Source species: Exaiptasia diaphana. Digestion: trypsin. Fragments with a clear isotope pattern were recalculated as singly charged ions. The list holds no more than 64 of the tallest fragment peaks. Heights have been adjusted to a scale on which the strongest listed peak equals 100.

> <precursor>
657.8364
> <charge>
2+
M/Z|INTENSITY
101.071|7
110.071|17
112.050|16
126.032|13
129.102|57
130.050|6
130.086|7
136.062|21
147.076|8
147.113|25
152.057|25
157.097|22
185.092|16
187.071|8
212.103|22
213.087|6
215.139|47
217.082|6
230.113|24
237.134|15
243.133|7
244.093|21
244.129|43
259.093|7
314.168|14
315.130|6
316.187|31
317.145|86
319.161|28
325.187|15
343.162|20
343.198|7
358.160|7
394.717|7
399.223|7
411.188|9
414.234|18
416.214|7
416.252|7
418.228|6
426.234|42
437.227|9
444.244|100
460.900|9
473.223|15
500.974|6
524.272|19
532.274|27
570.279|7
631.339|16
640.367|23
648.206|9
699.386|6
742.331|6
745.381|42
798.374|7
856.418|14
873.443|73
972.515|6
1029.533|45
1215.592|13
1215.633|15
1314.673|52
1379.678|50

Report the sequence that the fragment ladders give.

The precursor, m/z 657.8364 with charge state 2+, has neutral mass 1313.658 Da.

We read the y series from the C-terminus, starting from water plus a proton (19.018):
y1 147.113: +128.095 = K
y3 319.161: +172.048 = a gap consistent with D + G
y4 418.228: +99.067 = V
y5 532.274: +114.046 = N
y6 631.339: +99.065 = V
y7 745.381: +114.042 = N
y8 873.443: +128.062 = Q
y9 972.515: +99.072 = V
y10 1029.533: +57.018 = G
y12 1215.592: +186.059 = a gap consistent with A + D, or E + G
How far from the last y ion to MH+? 99.07 = V

b series from the N-terminal end, starting value H+ (1.007):
b 157.097: +156.090 = a gap consistent with R, or G + V
b 343.162: +186.065 = a gap consistent with W, or A + D, or E + G
b 570.279: +227.117 = a gap consistent with L/I + N, or Q + V

Joining the ladders at b 157.097 and y 1215.592: 57.02 = G
Joining the ladders at b 157.097 and y 1029.533: 129.04 = E

Putting the steps together: VGEGVQNVNV(172.048 Da)K. This is not a full sequence.

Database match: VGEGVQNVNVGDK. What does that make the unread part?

172.048 Da is GD, whose residues add up to 172.048.
Peptide mass: 1313.658 Da (calculated).

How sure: very high, 99%
Fragment annotation:
| m/z | ion |
|---|---|
| 147.113 | y1 |
| 319.161 | y3 |
| 418.228 | y4 |
| 532.274 | y5 |
| 631.339 | y6 |
| 745.381 | y7 |
| 873.443 | y8 |
| 437.227 | y8(2+) |
| 972.515 | y9 |
| 1029.533 | y10 |
| 1215.592 | y12 |
| 157.097 | b2 |
| 343.162 | b4 |
| 570.279 | b6 |
| 130.086 | y1-NH3 |
| 244.129 | y2-H2O |
| 856.418 | y8-NH3 |
| 129.102 | a2 |
| 1314.673 | p |
| 244.093 | internal GEG |
| 101.071 | Imm-Q |